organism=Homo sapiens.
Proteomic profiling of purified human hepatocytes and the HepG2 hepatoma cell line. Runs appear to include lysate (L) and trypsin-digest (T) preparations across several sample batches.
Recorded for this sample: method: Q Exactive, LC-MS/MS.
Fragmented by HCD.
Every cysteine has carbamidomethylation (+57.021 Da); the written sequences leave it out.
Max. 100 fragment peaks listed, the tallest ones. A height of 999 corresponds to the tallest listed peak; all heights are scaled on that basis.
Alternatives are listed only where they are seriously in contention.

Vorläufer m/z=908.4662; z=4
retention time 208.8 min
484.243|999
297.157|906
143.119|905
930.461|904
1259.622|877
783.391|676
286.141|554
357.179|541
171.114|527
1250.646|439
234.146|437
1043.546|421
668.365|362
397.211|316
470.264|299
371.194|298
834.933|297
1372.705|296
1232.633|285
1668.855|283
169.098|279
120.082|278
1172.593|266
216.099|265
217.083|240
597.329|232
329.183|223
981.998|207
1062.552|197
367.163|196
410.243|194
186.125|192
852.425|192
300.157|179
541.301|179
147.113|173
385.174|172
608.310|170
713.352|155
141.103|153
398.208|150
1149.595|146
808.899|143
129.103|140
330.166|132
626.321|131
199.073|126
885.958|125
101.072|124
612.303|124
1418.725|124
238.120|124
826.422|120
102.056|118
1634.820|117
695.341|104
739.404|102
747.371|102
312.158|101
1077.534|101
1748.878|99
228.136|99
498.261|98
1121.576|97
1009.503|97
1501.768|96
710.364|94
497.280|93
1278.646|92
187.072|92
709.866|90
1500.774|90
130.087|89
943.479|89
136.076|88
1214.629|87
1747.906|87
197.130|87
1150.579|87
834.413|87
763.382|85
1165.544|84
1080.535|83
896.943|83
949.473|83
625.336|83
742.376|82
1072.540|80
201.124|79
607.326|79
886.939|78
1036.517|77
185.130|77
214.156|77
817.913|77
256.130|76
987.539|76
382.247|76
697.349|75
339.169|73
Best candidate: AVDALASSHPLSTPASEINTPAQISELFDAISYSK
Certainty: 0.99
Theoretical neutral mass: 3629.8101 Da
Intensity explained: 84%
Species: Homo sapiens
Stretches of unproven order: A1-V2, S7-H9, L11-S12, P14-A15, S16-E17, N19-T20, P21-A22
Identified fragments: 101.072 [imm Q], 102.056 [imm E], 120.082 [imm F], 129.103 [y1-H2O], 130.087 [y1-NH3], 136.076 [imm Y], 141.103 [int. PA-CO], 143.119 [a2], 147.113 [y1], 169.098 [int. PA], 171.114 [b2], 185.130 [int. AL], 187.072 [int. DA], 199.073 [int. SE-H2O], 201.124 [int. LS], 216.099 [int. NT], 217.083 [int. SE], 228.136 [int. IN], 234.146 [y2], 238.120 [int. PAS-H2O], 256.130 [int. PAS], 286.141 [b3], 297.157 [int. PAQ], 300.157 [int. DAL], 312.158 [int. SEI-H2O], 329.183 [a4], 330.166 [int. SEI], 339.169 [b4-H2O], 357.179 [b4], 371.194 [int. DALA], 385.174 [int. PASE], 397.211 [y3], 398.208 [int. TPAQ], 410.243 [int. PAQI], 470.264 [b5], 484.243 [y4], 498.261 [int. PASEI], 541.301 [b6], 597.329 [y5], 612.303 [int. PASEIN], 626.321 [int. PAQISE], 668.365 [y6], 697.349 [b8-H2O], 709.866 [b15²⁺], 710.364 [b15²⁺+i], 742.376 [y13-NH3²⁺], 783.391 [y7], 808.899 [b17-H2O²⁺], 817.913 [b17²⁺], 826.422 [y15-NH3²⁺], 834.413 [b9-H2O], 834.933 [y15²⁺], 852.425 [b9], 930.461 [y8], 949.473 [b10], 981.998 [b20²⁺], 1043.546 [y9], 1149.595 [b12], 1172.593 [y10], 1232.633 [b13-H2O], 1250.646 [b13], 1259.622 [y11], 1372.705 [y12], 1418.725 [b15], 1500.774 [y13], 1501.768 [y13+i], 1634.820 [b17], 1668.855 [y15], 1747.906 [b18]